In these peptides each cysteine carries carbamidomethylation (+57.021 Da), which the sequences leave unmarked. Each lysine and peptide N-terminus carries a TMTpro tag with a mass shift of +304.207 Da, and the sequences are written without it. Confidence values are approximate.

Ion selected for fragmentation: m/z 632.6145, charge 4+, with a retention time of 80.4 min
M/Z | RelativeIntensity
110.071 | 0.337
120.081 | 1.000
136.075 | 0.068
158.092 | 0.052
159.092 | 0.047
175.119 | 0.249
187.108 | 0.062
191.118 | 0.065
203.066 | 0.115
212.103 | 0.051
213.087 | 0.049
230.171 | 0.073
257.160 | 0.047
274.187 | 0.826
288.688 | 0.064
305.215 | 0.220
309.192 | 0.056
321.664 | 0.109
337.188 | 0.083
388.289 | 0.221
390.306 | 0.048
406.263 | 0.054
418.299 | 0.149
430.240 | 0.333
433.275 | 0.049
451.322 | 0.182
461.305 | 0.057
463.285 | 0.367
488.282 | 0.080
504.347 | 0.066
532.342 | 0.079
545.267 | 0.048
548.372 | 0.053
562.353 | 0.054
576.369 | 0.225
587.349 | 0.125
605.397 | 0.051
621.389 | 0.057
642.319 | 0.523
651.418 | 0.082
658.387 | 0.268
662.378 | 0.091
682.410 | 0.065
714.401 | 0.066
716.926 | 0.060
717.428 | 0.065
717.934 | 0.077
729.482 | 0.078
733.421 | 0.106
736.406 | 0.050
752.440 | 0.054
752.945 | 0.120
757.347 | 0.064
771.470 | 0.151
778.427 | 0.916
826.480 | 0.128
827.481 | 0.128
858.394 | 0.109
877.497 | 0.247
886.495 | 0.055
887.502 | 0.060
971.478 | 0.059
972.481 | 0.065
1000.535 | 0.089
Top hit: TGISDVFAKNDLAVVDVR (99%)
Chemical formula: C100[13C]14H189N25[15N]4O34
Precursor error: -0.5 ppm
Share of listed intensity explained: 60%
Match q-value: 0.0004
Measured neutral mass: 2526.429 Da
Order taken from the database: S4-D5, V15-D16
What each peak is: 120.08 (immonium F) | 778.43 (b5) | 274.19 (y2) | 463.29 (b2) | 658.39 (y6) | 175.12 (y1) | 877.50 (b6) | 576.37 (b3) | 305.22 (whole tag) | 771.47 (y7) | 587.35 (y5) | 203.07 (int. SD) | 733.42 (int. AKND) | 662.38 (int. KND) | 1000.54 (y9) | 651.42 (int. FAK) | 488.28 (y4) | 717.93 (y10(2+)+2i) | 504.35 (int. AK) | 717.43 (y10(2+)+i) | 887.50 (y8+i) | 716.93 (y10(2+)) | 886.50 (y8) | 752.44 (y11(2+)) | 406.26 (b1) | 548.37 (a3) | 158.09 (y1-NH3) | 257.16 (y2-NH3)

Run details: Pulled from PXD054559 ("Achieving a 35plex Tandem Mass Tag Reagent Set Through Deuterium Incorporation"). Sample: Homo sapiens. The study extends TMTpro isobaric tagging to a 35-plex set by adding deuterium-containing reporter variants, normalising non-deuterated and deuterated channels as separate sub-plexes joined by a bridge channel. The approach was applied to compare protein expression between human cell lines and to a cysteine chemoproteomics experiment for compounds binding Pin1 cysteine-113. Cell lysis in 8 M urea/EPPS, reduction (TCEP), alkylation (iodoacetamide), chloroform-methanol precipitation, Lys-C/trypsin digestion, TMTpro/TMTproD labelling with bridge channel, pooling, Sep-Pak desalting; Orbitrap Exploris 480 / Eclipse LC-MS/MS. Recorded for this sample: material: cells. Protease for the digest: trypsin. Ion dissociation was performed by HCD.